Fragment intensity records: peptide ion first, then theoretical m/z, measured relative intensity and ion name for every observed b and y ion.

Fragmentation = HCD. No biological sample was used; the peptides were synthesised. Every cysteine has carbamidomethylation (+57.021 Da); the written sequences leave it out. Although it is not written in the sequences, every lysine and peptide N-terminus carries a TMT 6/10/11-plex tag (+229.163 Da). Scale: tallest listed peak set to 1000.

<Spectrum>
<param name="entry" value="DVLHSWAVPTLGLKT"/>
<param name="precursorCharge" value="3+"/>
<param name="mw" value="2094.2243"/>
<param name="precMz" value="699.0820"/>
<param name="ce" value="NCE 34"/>
<masses>345.197 347.708 391.224 444.266 477.323 479.810 484.264 519.782 529.345 557.350 569.316 590.407 647.429 694.409 760.513 781.441 861.561 958.613 967.520 1038.557 1057.682 1128.719 1137.625</masses>
<heights>40 310 680 100 220 180 440 990 50 330 170 90 420 180 210 140 130 1000 50 160 80 40 110</heights>
<ion>"b_1" "b_4++" "b_5++" "b_2" "y_2" "y_7++" "b_6++" "b_7++" "y_8++" "b_3" "b_8++" "y_3" "y_4" "b_4" "y_5" "b_5" "y_6" "y_7" "b_6" "b_7" "y_8" "y_9" "b_8"</ion>
</Spectrum>

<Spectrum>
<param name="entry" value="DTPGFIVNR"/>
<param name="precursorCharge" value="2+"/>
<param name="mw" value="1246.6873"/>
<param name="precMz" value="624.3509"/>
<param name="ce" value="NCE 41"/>
<masses>175.119 289.162 345.197 388.230 446.245 501.314 600.319 648.383 705.404 747.387 802.457 860.472 903.505 959.540</masses>
<heights>740 120 790 150 390 50 660 40 110 1000 410 480 550 30</heights>
<ion>"y_1" "y_2" "b_1" "y_3" "b_2" "y_4" "b_4" "y_5" "y_6" "b_5" "y_7" "b_6" "y_8" "b_7"</ion>
</Spectrum>

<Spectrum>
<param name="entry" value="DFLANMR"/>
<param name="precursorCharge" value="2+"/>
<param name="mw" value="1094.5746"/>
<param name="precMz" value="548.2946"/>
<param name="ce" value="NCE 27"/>
<masses>175.119 306.159 345.197 491.239 492.266 604.324 605.350 676.387 751.392 790.430 921.470</masses>
<heights>1000 186 881 136 220 186 475 390 576 695 339</heights>
<ion>"y_1" "y_2" "b_1" "y_4" "b_2" "y_5" "b_3" "b_4" "y_6" "b_5" "b_6"</ion>
</Spectrum>

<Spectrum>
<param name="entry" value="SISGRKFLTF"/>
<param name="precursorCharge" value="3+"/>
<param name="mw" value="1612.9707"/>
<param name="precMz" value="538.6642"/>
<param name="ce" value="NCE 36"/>
<masses>166.086 267.134 317.202 365.724 430.286 517.318 520.826 549.337 574.340 592.853 617.887 649.395 674.429 724.953 730.441 884.544 1184.699</masses>
<heights>193 227 148 114 193 148 23 45 91 80 34 102 23 11 1000 45 23</heights>
<ion>"y_1" "y_2" "b_1" "b_5++" "b_2" "b_3" "y_6++" "y_7++" "b_4" "y_8++" "b_7++" "y_9++" "b_8++" "b_9++" "b_5" "y_5" "y_8"</ion>
</Spectrum>

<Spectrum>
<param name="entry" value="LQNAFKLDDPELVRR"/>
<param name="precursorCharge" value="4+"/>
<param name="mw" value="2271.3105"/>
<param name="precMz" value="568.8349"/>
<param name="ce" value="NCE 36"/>
<masses>175.119 272.190 343.254 385.238 442.751 471.313 543.373 580.863 585.356 637.405 656.393 672.415 694.919 700.074 752.432 769.468 803.461 865.480</masses>
<heights>80 80 30 1000 40 30 20 50 40 10 40 10 70 10 490 20 10 10</heights>
<ion>"y_1" "y_4++" "b_1" "y_6++" "y_7++" "b_2" "y_4" "b_6++" "b_3" "b_7++" "b_4" "y_5" "b_8++" "b_14+++" "b_9++" "y_6" "b_5" "b_11++"</ion>
</Spectrum>

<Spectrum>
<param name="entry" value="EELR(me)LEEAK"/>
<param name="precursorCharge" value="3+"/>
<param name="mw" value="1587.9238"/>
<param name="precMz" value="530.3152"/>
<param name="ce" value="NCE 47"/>
<masses>224.160 359.213 376.276 386.232 447.313 488.255 494.803 507.295 551.345 571.816 576.355 601.339 607.335 615.866 705.398 818.482</masses>
<heights>20 540 510 100 570 1000 20 70 140 80 370 380 40 60 290 190</heights>
<ion>"y_2++" "b_1" "y_1" "b_4++" "y_2" "b_2" "y_6++" "b_6++" "y_7++" "b_7++" "y_3" "b_3" "b_8++" "y_8++" "y_4" "y_5"</ion>
</Spectrum>

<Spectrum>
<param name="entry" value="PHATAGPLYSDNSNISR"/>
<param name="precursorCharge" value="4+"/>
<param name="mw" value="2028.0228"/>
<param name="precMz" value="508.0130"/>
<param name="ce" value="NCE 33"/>
<masses>175.119 262.151 375.235 382.716 431.243 487.785 489.278 569.316 576.310 612.832 670.346 690.353 727.367 805.380 892.412</masses>
<heights>140 340 260 300 150 1000 350 410 250 130 230 120 170 70 70</heights>
<ion>"y_1" "y_2" "y_3" "b_6++" "b_7++" "b_8++" "y_4" "b_9++" "y_5" "b_10++" "b_11++" "y_6" "b_12++" "y_7" "y_8"</ion>
</Spectrum>

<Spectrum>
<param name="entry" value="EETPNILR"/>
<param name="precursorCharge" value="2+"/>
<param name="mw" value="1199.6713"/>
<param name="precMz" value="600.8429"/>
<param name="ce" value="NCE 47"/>
<masses>175.119 288.203 359.213 401.287 488.255 515.330 589.303 612.383 686.356 713.430 800.399 842.473 913.483</masses>
<heights>1000 120 340 70 590 40 940 210 30 140 610 90 50</heights>
<ion>"y_1" "y_2" "b_1" "y_3" "b_2" "y_4" "b_3" "y_5" "b_4" "y_6" "b_5" "y_7" "b_6"</ion>
</Spectrum>

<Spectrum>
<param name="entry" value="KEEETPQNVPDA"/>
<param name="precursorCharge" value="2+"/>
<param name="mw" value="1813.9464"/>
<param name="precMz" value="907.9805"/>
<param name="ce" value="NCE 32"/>
<masses>205.082 302.135 401.203 586.832 587.428 650.861 707.883 716.471 740.357 757.417 845.513 863.457 974.556 1075.604 1300.715 1414.758 1513.826</masses>
<heights>20 400 30 10 20 280 1000 20 10 400 10 20 40 80 20 30 20</heights>
<ion>"y_2" "y_3" "y_4" "b_6++" "b_1" "b_7++" "b_8++" "b_2" "y_7" "b_9++" "b_3" "b_11++" "b_4" "b_5" "b_7" "b_8" "b_9"</ion>
</Spectrum>

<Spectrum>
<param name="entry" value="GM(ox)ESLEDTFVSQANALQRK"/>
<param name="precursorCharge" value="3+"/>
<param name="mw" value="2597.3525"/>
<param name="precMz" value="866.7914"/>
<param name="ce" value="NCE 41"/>
<masses>266.692 287.192 330.721 376.276 387.263 422.782 434.227 479.803 532.377 563.270 579.351 622.867 650.302 660.435 672.401 745.936 763.386 773.519 796.460 844.557 853.973 892.428 918.494 958.600 975.036 1007.455 1018.552 1029.637 1108.503 1157.695 1244.727 1343.796 1490.864</masses>
<heights>53 589 63 1000 200 74 84 105 116 147 126 326 242 126 316 168 263 116 453 221 105 116 74 242 53 168 53 305 126 189 600 211 53</heights>
<ion>"y_2++" "b_1" "y_3++" "y_1" "y_4++" "y_5++" "b_2" "y_6++" "y_2" "b_3" "y_8++" "y_9++" "b_4" "y_3" "y_10++" "y_11++" "b_5" "y_4" "y_12++" "y_5" "y_13++" "b_6" "y_14++" "y_6" "y_15++" "b_7" "y_16++" "y_7" "b_8" "y_8" "y_9" "y_10" "y_11"</ion>
</Spectrum>

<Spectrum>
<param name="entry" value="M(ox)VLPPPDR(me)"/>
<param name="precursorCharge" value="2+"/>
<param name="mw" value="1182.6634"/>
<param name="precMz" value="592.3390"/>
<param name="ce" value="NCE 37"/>
<masses>189.135 377.206 401.214 476.274 498.267 589.358 595.320 686.411 708.404 807.472 995.543</masses>
<heights>1000 170 30 190 80 300 540 10 130 120 20</heights>
<ion>"y_1" "b_1" "y_3" "b_2" "y_4" "b_3" "y_5" "b_4" "y_6" "y_7" "b_7"</ion>
</Spectrum>

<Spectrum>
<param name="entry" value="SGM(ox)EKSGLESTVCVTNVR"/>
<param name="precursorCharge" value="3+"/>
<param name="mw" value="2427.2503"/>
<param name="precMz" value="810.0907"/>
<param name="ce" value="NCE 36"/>
<masses>175.119 274.187 317.202 374.224 388.230 489.278 504.283 547.799 576.310 588.346 632.852 650.302 697.374 740.890 748.377 791.413 840.948 847.445 889.985 920.963 948.493 954.507 1035.525 1056.535 1127.577 1164.568 1277.652 1334.673 1421.705</masses>
<heights>1000 182 364 121 151 212 121 91 151 212 242 91 333 121 606 364 303 424 606 303 273 333 879 91 151 576 182 455 333</heights>
<ion>"y_1" "y_2" "b_1" "b_2" "y_3" "y_4" "b_5++" "b_6++" "b_7++" "y_5" "b_8++" "b_4" "b_9++" "b_10++" "y_6" "b_11++" "b_12++" "y_7" "y_14++" "b_13++" "y_8" "y_15++" "y_9" "y_17++" "b_17++" "y_10" "y_11" "y_12" "y_13"</ion>
</Spectrum>

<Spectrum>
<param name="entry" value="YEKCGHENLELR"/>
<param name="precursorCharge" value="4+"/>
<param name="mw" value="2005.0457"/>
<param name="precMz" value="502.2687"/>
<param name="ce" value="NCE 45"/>
<masses>175.119 288.203 393.234 411.887 417.246 440.271 454.901 520.286 522.276 530.330 548.797 617.326 644.373 773.415 910.474 967.496</masses>
<heights>1000 700 240 60 240 380 30 480 240 160 840 90 300 310 70 50</heights>
<ion>"y_1" "y_2" "b_1" "b_6+++" "y_3" "b_3++" "b_7+++" "b_4++" "b_2" "y_4" "b_5++" "b_6++" "y_5" "y_6" "y_7" "y_8"</ion>
</Spectrum>